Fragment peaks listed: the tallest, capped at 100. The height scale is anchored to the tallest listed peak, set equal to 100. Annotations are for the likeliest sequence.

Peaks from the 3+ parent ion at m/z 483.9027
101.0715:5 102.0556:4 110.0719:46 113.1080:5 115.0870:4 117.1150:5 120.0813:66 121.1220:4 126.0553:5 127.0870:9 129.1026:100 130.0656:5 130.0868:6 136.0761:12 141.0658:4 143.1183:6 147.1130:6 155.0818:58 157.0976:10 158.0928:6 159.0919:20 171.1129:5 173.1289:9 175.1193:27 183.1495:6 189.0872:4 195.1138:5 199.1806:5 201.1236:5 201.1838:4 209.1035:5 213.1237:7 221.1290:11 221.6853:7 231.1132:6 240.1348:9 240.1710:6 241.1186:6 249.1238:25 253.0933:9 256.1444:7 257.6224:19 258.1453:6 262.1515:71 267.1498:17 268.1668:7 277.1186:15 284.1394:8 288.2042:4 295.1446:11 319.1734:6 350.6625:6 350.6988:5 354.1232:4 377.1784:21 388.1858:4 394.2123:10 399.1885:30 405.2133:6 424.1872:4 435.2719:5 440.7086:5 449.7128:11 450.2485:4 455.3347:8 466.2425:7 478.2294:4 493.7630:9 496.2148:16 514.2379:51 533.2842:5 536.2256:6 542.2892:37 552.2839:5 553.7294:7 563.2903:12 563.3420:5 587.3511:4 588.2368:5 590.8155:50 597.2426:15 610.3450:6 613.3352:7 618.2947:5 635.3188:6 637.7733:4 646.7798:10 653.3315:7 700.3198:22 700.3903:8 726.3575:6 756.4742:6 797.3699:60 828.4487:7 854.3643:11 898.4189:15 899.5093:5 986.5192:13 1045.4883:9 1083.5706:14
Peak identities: y1 +R (175.1193), y2 +S (262.1515), y3 +D (377.1784), y4 +H (514.2379), y4^2 (257.6224), y5 +W (700.3198), y5^2 (350.6625), y6 +P (797.3699), y6^2 (399.1885), y7 +T (898.4189), y7^2 (449.7128), y8 +F (1045.4883), b2 +KE (258.1453), b3 +F (405.2133), b4 +F (552.2839), b5 +T (653.3315), y1-17 (158.0928), y7-18^2 (440.7086), b2-18 (240.1348), b2-17 (241.1186), b3-17 (388.1858), b5-18 (635.3188), prec-17^3 (478.2294), int FT-28 (221.1290), int FT-18 (231.1132), int FT (249.1238), int HD (253.0933), int PW-28 (256.1444), int FF-28 (267.1498), int EF (277.1186), int PW (284.1394), int FF (295.1446), int EFF (424.1872), int PWHD (536.2256), immonium E (102.0556), immonium H (110.0719), immonium F (120.0813), immonium W (159.0919)
Possible peptides: {"KEFFTPWHDSR": 0.99}
Calculated mass: 1448.6837 Da; Error: +1.8 ppm; Intensity explained: 51%; Cleavages seen: 9 of 10; Precursor neutral mass: 1448.686 Da; Stretches of unproven order: K1-E2

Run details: Sample source (organism): Homo sapiens. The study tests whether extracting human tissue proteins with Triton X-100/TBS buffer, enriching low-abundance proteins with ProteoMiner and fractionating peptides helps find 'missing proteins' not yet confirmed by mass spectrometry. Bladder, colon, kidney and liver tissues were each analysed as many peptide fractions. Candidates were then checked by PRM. Recorded for this sample: material: kidney tissue; method: LC-MS/MS, Q Exactive HF. The peptides result from digestion with trypsin. Fragmented by HCD.